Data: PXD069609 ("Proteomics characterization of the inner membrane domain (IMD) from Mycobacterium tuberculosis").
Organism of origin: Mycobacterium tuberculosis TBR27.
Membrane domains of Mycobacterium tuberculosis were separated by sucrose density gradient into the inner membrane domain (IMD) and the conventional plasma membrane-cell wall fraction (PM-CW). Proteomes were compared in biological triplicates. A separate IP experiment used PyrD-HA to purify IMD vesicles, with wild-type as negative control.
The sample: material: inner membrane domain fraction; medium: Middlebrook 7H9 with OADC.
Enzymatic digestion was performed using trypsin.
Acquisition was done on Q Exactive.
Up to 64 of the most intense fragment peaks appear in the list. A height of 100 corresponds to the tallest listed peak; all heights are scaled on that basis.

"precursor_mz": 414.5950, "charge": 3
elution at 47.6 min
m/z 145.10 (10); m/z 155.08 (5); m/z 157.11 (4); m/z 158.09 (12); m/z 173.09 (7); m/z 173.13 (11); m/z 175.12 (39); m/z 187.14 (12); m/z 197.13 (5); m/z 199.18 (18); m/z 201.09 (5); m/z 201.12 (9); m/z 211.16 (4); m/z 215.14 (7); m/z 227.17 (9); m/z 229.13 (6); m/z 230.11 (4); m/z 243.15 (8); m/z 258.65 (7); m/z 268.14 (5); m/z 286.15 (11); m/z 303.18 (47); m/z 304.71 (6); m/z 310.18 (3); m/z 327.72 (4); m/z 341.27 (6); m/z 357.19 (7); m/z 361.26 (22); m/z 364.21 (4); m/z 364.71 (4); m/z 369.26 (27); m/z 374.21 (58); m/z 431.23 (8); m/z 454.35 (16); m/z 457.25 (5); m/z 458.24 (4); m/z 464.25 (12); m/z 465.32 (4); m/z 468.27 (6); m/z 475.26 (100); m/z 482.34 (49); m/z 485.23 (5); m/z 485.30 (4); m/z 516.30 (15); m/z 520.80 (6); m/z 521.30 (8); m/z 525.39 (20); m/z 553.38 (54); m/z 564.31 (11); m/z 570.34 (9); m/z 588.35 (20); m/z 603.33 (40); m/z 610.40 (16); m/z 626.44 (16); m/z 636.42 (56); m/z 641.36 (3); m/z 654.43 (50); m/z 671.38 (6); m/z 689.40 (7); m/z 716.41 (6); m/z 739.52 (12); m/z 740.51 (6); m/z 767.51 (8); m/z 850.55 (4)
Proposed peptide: RVLLATLTAGAR - 99%
PTMs: none
Calculated mass: 1240.7616 Da
Precursor mass error: +1.3 ppm
Matched intensity: 76%
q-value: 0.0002
Measured neutral mass: 1240.763 Da
Residues whose order the peaks leave open: R1-L3, G10-A11
Assigned peaks:
m/z 475.26: y5
m/z 374.21: y4
m/z 636.42: b6-H2O
m/z 553.38: b5
m/z 654.43: b6
m/z 482.34: b4
m/z 303.18: y3
m/z 175.12: y1
m/z 369.26: b3
m/z 525.39: a5
m/z 588.35: y6
m/z 199.18: int LL-CO
m/z 454.35: a4
m/z 626.44: a6
m/z 739.52: a7
m/z 158.09: y1-NH3
m/z 187.14: int TL-CO
m/z 286.15: y3-NH3
m/z 145.10: int AT-CO
m/z 570.34: y6-H2O
m/z 227.17: int LL
m/z 767.51: b7
m/z 173.09: int AT
m/z 689.40: y7
m/z 215.14: int TL
m/z 357.19: y4-NH3
m/z 341.27: a3
m/z 671.38: y7-H2O
m/z 229.13: y2-NH3
m/z 740.51: a7 13C
m/z 197.13: int TL-H2O
m/z 155.08: int AT-H2O
m/z 457.25: y5-H2O
m/z 850.55: b8-H2O
m/z 327.72: b6++
m/z 465.32: b4-NH3
m/z 458.24: y5-NH3
m/z 230.11: int TAG
m/z 157.11: y1-H2O